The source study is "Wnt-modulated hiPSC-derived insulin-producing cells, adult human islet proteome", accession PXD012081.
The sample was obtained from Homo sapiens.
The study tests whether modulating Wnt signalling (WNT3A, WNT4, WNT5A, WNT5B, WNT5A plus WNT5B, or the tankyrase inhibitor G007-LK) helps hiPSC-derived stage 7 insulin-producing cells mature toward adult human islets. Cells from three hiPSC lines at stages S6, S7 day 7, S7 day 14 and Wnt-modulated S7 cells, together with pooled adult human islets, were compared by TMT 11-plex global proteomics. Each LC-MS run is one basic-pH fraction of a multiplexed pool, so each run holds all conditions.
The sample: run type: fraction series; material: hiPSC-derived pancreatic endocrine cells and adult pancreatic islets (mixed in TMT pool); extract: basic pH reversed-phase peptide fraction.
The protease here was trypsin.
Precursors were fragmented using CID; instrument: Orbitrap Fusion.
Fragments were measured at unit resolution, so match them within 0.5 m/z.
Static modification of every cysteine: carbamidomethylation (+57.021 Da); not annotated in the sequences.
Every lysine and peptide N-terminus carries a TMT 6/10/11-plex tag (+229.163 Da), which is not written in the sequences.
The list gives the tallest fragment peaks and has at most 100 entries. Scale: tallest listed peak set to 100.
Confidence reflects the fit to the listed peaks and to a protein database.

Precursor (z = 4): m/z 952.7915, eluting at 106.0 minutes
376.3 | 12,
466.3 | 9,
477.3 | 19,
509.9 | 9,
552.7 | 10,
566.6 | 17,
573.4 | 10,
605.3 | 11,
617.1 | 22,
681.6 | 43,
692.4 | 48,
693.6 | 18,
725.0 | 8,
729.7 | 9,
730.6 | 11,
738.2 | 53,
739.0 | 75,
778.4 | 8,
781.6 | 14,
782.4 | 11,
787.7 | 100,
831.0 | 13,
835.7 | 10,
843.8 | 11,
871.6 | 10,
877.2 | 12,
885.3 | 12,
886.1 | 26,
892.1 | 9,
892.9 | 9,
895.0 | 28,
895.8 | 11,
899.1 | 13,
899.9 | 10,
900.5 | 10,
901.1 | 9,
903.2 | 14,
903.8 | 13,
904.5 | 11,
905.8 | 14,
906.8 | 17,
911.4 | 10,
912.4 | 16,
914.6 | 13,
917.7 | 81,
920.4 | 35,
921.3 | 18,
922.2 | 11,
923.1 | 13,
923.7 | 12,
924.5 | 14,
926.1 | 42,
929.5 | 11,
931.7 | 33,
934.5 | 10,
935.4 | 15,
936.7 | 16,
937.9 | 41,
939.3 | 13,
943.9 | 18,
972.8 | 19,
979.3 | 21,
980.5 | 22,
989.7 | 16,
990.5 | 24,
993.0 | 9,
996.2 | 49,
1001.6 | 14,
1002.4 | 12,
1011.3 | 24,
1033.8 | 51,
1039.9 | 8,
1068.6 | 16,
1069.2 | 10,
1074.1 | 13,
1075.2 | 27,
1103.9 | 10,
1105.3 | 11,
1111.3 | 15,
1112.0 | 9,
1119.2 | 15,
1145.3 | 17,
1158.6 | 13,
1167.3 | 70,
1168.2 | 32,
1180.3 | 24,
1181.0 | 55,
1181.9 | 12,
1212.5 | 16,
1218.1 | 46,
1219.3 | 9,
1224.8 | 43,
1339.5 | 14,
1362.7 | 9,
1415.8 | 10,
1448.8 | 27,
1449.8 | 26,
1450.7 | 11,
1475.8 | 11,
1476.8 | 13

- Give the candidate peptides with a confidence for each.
  KSQESLTENPSETLKPATSISSISQTK
Probability correct: 99%

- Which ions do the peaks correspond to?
  y18^2 = 1167.3, b15^2 = 1181.0, b9^2 = 738.2, y4 = 692.4, b8^2 = 681.6, b4 = 931.7, y12 = 1448.8, y16^2 = 1075.2, y12 13C = 1449.8, b7^2 = 617.1, y2 = 477.3, y4 13C = 693.6, b6^2 = 566.6, y21^2 = 1339.5, b9 13C = 1476.8, y13^2 = 903.8, y1 = 376.3, y3 = 605.3, b9 = 1475.8, b4^2 = 466.3, b5^2 = 509.9

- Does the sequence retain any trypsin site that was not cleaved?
  1, on the C-terminal side of K1.

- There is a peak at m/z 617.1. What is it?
  The annotation at m/z 617.1 is b7^2, which stands for the first 7 residues (KSQESLT), charge 2+.

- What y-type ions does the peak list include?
  y1, y2, y3, y4, y12, y13, y16, y18 and y21.